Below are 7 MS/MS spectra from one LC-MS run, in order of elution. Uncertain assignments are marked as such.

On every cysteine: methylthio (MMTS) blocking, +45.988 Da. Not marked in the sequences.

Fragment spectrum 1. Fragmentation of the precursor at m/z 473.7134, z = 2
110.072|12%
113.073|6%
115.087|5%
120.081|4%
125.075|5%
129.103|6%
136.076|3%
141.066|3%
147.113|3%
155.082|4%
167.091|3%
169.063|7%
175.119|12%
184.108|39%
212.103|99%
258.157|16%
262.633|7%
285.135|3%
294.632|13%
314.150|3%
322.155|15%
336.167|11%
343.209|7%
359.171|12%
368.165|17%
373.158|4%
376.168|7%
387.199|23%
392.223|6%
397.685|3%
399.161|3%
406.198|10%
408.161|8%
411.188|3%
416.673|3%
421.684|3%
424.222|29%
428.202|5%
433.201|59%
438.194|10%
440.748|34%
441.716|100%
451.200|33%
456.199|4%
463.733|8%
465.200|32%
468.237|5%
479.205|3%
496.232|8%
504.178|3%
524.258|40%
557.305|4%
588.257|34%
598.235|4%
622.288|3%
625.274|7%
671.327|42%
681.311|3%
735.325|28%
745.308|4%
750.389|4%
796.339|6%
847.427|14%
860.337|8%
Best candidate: (+26.02)-ANFHEM(+15.99)R
Est. probability: 70%
Neutral mass: 945.412 Da
Fragment assignments:
110.072|12% immonium H
113.073|6% ?
115.087|5% ?
120.081|4% immonium F
125.075|5% ?
129.103|6% ?
136.076|3% ?
141.066|3% ?
147.113|3% ?
155.082|4% ?
167.091|3% ?
169.063|7% ?
175.119|12% y1
184.108|39% a2
212.103|99% b2
258.157|16% y2-CH4SO
262.633|7% y4-CH4SO++
285.135|3% int. FH
294.632|13% y4++
314.150|3% ?
322.155|15% y2
336.167|11% y5-CH4SO++
343.209|7% ?
359.171|12% b3
368.165|17% y5++
373.158|4% ?
376.168|7% ?
387.199|23% y3-CH4SO
392.223|6% ?
397.685|3% ?
399.161|3% ?
406.198|10% ?
408.161|8% ?
411.188|3% ?
416.673|3% y6-NH3++
421.684|3% ?
424.222|29% ?
428.202|5% ?
433.201|59% ?
438.194|10% ?
440.748|34% ?
441.716|100% precursor-CH4SO++
451.200|33% y3
456.199|4% ?
463.733|8% ?
465.200|32% precursor-NH3++
468.237|5% a4
479.205|3% b4-NH3
496.232|8% b4
504.178|3% ?
524.258|40% y4-CH4SO
557.305|4% ?
588.257|34% y4
598.235|4% ?
622.288|3% ?
625.274|7% b5
671.327|42% y5-CH4SO
681.311|3% ?
735.325|28% y5
745.308|4% ?
750.389|4% ?
796.339|6% ?
847.427|14% ?
860.337|8% ?

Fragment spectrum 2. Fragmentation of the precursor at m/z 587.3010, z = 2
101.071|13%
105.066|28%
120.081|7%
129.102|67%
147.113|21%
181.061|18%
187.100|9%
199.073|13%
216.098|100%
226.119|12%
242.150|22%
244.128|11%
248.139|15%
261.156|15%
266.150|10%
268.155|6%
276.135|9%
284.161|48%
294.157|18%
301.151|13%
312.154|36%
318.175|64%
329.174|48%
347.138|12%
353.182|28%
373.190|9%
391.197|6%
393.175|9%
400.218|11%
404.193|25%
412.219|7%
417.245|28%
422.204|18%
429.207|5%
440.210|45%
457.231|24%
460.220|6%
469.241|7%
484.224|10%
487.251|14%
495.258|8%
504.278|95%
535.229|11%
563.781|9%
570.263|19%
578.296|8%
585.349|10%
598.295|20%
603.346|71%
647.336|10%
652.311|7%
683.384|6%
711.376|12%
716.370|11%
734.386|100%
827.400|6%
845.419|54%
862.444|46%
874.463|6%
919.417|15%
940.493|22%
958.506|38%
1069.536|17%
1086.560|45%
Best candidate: SQLQ(-17.03)MVSVGNK
Est. probability: 55%
Neutral mass: 1172.587 Da
Fragment assignments:
101.071|13% immonium Q
105.066|28% ?
120.081|7% ?
129.102|67% y1-H2O
147.113|21% y1
181.061|18% ?
187.100|9% ?
199.073|13% b2-NH3
216.098|100% b2
226.119|12% ?
242.150|22% int. QL
244.128|11% y2-NH3
248.139|15% ?
261.156|15% y2
266.150|10% ?
268.155|6% ?
276.135|9% ?
284.161|48% ?
294.157|18% ?
301.151|13% y3-NH3
312.154|36% b3-NH3
318.175|64% y3
329.174|48% ?
347.138|12% ?
353.182|28% int. QLQ(-17.03)
373.190|9% ?
391.197|6% ?
393.175|9% ?
400.218|11% y4-NH3
404.193|25% ?
412.219|7% a4
417.245|28% y4
422.204|18% b4-H2O
429.207|5% ?
440.210|45% b4
457.231|24% ?
460.220|6% ?
469.241|7% ?
484.224|10% int. QLQ(-17.03)M
487.251|14% y5-NH3
495.258|8% ?
504.278|95% y5
535.229|11% ?
563.781|9% ?
570.263|19% ?
578.296|8% precursor-H2O++
585.349|10% ?
598.295|20% ?
603.346|71% y6
647.336|10% ?
652.311|7% b6-H2O
683.384|6% ?
711.376|12% ?
716.370|11% y7-H2O
734.386|100% y7
827.400|6% y8-H2O
845.419|54% y8
862.444|46% ?
874.463|6% ?
919.417|15% ?
940.493|22% y9-H2O
958.506|38% y9
1069.536|17% y10-NH3
1086.560|45% y10

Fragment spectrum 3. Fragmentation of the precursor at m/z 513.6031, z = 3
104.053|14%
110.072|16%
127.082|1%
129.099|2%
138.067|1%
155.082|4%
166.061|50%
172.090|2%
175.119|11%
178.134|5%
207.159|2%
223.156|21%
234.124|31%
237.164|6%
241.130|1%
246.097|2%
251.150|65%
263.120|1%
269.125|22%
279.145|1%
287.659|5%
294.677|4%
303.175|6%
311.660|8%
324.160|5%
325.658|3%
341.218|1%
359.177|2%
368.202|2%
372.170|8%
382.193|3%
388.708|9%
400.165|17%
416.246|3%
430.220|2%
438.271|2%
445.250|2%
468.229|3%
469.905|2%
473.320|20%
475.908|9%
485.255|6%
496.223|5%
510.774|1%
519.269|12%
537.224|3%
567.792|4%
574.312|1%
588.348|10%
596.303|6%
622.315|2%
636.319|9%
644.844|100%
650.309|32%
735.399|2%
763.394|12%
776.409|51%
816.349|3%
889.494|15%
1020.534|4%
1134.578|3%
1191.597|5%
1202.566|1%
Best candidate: IHPGNMLM(+15.99)GNGLRL
Est. probability: 90%
Elemental formula: C65H111N21O18S2; Calculated monoisotopic mass: 1537.7857 Da; Error: +1.1 ppm; Matched intensity: 52%; Neutral mass: 1537.787 Da; Residues the ladder does not order: M8-L14
Fragment assignments:
104.053|14% immonium M
110.072|16% immonium H
127.082|1% ?
129.099|2% ?
138.067|1% ?
155.082|4% int. PG
166.061|50% ?
172.090|2% ?
175.119|11% ?
178.134|5% ?
207.159|2% ?
223.156|21% a2
234.124|31% ?
237.164|6% ?
241.130|1% ?
246.097|2% ?
251.150|65% b2
263.120|1% ?
269.125|22% int. PGN
279.145|1% ?
287.659|5% ?
294.677|4% ?
303.175|6% ?
311.660|8% ?
324.160|5% ?
325.658|3% b6++
341.218|1% ?
359.177|2% int. NML
368.202|2% ?
372.170|8% ?
382.193|3% ?
388.708|9% y7++
400.165|17% int. PGNM
416.246|3% ?
430.220|2% y12+++
438.271|2% ?
445.250|2% y8++
468.229|3% ?
469.905|2% ?
473.320|20% ?
475.908|9% y13+++
485.255|6% ?
496.223|5% ?
510.774|1% y9++
519.269|12% b5
537.224|3% ?
567.792|4% y10++
574.312|1% ?
588.348|10% ?
596.303|6% y11++
622.315|2% a6
636.319|9% y12-NH3++
644.844|100% ?
650.309|32% b6
735.399|2% a7
763.394|12% b7
776.409|51% y7
816.349|3% ?
889.494|15% y8
1020.534|4% y9
1134.578|3% y10
1191.597|5% y11
1202.566|1% ?

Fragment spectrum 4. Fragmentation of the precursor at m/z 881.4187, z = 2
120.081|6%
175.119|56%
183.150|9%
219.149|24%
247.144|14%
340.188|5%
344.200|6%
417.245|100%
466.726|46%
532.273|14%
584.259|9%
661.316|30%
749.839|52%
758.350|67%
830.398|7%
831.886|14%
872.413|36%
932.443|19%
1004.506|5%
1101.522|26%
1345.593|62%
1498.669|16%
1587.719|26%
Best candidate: VFPIEQ(+0.98)DRDEDLER
Est. probability: 95%
Elemental formula: C75H116N20O29; Calculated monoisotopic mass: 1760.8217 Da; Error: +0.6 ppm; Matched intensity: 98%; Neutral mass: 1760.823 Da; Residues the ladder does not order: I4-D7, R8-D9, L12-E13
Fragment assignments:
120.081|6% immonium F
175.119|56% y1
183.150|9% ?
219.149|24% a2
247.144|14% b2
340.188|5% int. PIE
344.200|6% b3
417.245|100% y3
466.726|46% y7++
532.273|14% y4
584.259|9% int. PIEQ(+0.98)D
661.316|30% y5
749.839|52% y12-NH3++
758.350|67% y12++
830.398|7% b7
831.886|14% y13++
872.413|36% precursor-H2O++
932.443|19% y7
1004.506|5% ?
1101.522|26% b9
1345.593|62% b11
1498.669|16% y12-NH3
1587.719|26% b13

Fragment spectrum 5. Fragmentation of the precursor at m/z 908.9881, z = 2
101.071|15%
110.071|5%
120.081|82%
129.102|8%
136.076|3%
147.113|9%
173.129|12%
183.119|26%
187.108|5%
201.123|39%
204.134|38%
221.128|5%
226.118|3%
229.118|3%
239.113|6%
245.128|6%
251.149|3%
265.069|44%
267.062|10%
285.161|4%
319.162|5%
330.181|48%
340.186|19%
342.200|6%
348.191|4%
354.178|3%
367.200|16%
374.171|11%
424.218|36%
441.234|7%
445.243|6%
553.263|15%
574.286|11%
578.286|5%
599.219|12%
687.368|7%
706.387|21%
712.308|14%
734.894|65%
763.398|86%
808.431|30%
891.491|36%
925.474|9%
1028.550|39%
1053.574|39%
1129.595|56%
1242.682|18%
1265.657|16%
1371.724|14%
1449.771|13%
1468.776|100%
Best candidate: VTFPEITHKPIEGYGK isolated at M+1
Est. probability: 99%
Elemental formula: C85H130N20O24; Calculated monoisotopic mass: 1814.9567 Da; Matched intensity: 84%; Neutral mass: 1815.962 Da (M+1 peak); Residues the ladder does not order: V1-T2, P10-I11
Fragment assignments:
101.071|15% ?
110.071|5% immonium H
120.081|82% immonium F
129.102|8% y1-H2O
136.076|3% immonium Y
147.113|9% y1
173.129|12% a2
183.119|26% ?
187.108|5% y2-NH3
201.123|39% b2
204.134|38% y2
221.128|5% ?
226.118|3% ?
229.118|3% ?
239.113|6% int. TH
245.128|6% int. FP
251.149|3% ?
265.069|44% ?
267.062|10% ?
285.161|4% ?
319.162|5% ?
330.181|48% b3-H2O
340.186|19% int. PEI
342.200|6% ?
348.191|4% b3
354.178|3% ?
367.200|16% y3
374.171|11% int. FPE
424.218|36% y4
441.234|7% int. PEIT
445.243|6% b4
553.263|15% y5
574.286|11% b5
578.286|5% ?
599.219|12% ?
687.368|7% b6
706.387|21% int. PEITHK
712.308|14% ?
734.894|65% y13++
763.398|86% y7
808.431|30% y14++
891.491|36% y8
925.474|9% b8
1028.550|39% y9
1053.574|39% b9
1129.595|56% y10
1242.682|18% y11
1265.657|16% ?
1371.724|14% y12
1449.771|13% b13
1468.776|100% y13

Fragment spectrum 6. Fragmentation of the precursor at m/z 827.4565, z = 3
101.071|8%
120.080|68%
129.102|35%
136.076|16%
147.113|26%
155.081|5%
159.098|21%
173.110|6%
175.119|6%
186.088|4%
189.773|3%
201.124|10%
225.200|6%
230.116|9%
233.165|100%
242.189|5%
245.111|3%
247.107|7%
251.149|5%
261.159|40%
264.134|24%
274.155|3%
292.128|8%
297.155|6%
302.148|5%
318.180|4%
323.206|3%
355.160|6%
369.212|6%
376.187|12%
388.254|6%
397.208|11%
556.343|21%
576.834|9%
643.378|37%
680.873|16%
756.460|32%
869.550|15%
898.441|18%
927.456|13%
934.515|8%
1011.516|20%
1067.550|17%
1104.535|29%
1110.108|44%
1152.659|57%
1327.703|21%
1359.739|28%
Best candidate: FLDGTNLHISTKPGEIISPAQIK isolated at M+1
Est. probability: 99%
Elemental formula: C112H183N29O34; Calculated monoisotopic mass: 2478.3482 Da; Matched intensity: 71%; Neutral mass: 2479.348 Da (M+1 peak); Residues the ladder does not order: F1-L2, G4-H8, S10-K12, P13-E15, P19-A20, Q21-I22
Fragment assignments:
101.071|8% immonium Q
120.080|68% immonium F
129.102|35% y1-H2O
136.076|16% ?
147.113|26% y1
155.081|5% int. PG
159.098|21% ?
173.110|6% ?
175.119|6% ?
186.088|4% ?
189.773|3% ?
201.124|10% int. IS
225.200|6% ?
230.116|9% ?
233.165|100% a2
242.189|5% ?
245.111|3% ?
247.107|7% ?
251.149|5% int. LH
261.159|40% b2
264.134|24% ?
274.155|3% ?
292.128|8% ?
297.155|6% int. PAQ
302.148|5% ?
318.180|4% ?
323.206|3% ?
355.160|6% ?
369.212|6% int. ISPA
376.187|12% b3
388.254|6% y3
397.208|11% int. PGEI
556.343|21% y5
576.834|9% y11++
643.378|37% y6
680.873|16% ?
756.460|32% y7
869.550|15% y8
898.441|18% b8
927.456|13% ?
934.515|8% ?
1011.516|20% b9
1067.550|17% ?
1104.535|29% ?
1110.108|44% y21++
1152.659|57% y11
1327.703|21% b12
1359.739|28% ?

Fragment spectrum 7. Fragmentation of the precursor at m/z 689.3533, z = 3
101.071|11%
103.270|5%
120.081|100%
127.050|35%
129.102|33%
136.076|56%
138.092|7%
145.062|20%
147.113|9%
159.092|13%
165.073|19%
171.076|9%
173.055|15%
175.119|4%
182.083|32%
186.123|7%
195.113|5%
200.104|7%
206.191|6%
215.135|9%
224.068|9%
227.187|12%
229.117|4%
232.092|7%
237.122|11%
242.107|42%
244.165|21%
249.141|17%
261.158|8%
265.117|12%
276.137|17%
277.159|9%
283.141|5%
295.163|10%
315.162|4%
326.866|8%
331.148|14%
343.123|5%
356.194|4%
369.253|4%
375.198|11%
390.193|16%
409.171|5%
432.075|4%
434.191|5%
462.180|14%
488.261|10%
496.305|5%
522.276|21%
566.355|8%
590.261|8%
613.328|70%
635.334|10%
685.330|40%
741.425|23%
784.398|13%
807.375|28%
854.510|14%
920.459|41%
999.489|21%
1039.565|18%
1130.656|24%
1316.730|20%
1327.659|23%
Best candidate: RYPAFN(+0.98)GLFTNVYFNNK
Est. probability: 90%
Elemental formula: C98H136N24O26; Calculated monoisotopic mass: 2065.0058 Da; Error: +15.6 ppm; Matched intensity: 35%; Neutral mass: 2065.038 Da; Residues the ladder does not order: R1-A4, N6-G7, T10-N11, Y13-F14
Fragment assignments:
101.071|11% ?
103.270|5% ?
120.081|100% immonium F
127.050|35% ?
129.102|33% y1-H2O
136.076|56% immonium Y
138.092|7% ?
145.062|20% ?
147.113|9% y1
159.092|13% ?
165.073|19% ?
171.076|9% ?
173.055|15% ?
175.119|4% ?
182.083|32% ?
186.123|7% ?
195.113|5% ?
200.104|7% ?
206.191|6% ?
215.135|9% ?
224.068|9% ?
227.187|12% ?
229.117|4% ?
232.092|7% ?
237.122|11% ?
242.107|42% ?
244.165|21% ?
249.141|17% ?
261.158|8% y2
265.117|12% ?
276.137|17% ?
277.159|9% ?
283.141|5% ?
295.163|10% ?
315.162|4% ?
326.866|8% ?
331.148|14% ?
343.123|5% ?
356.194|4% ?
369.253|4% ?
375.198|11% y3
390.193|16% ?
409.171|5% ?
432.075|4% ?
434.191|5% ?
462.180|14% ?
488.261|10% b4
496.305|5% ?
522.276|21% ?
566.355|8% ?
590.261|8% ?
613.328|70% ?
635.334|10% b5
685.330|40% y5
741.425|23% ?
784.398|13% y6
807.375|28% b7
854.510|14% ?
920.459|41% b8
999.489|21% y8
1039.565|18% ?
1130.656|24% ?
1316.730|20% ?
1327.659|23% ?

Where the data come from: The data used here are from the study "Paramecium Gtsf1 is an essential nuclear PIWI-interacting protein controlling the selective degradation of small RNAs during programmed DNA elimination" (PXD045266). The sample analysed here came from Paramecium triaurelia. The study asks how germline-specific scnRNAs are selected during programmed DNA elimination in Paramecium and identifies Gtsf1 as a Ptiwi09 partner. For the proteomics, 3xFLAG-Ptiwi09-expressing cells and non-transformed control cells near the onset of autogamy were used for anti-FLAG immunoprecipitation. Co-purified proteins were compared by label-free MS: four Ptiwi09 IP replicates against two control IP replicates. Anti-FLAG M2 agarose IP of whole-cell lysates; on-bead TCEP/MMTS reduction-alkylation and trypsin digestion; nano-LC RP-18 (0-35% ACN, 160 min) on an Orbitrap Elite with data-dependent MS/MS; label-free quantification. Sample conditions: strain: 51; material: whole cells; time: about 1.5 h before onset of autogamy; extract: anti-FLAG immunoprecipitation. The proteins had been digested by trypsin. Note that the instrument was LTQ Orbitrap Elite.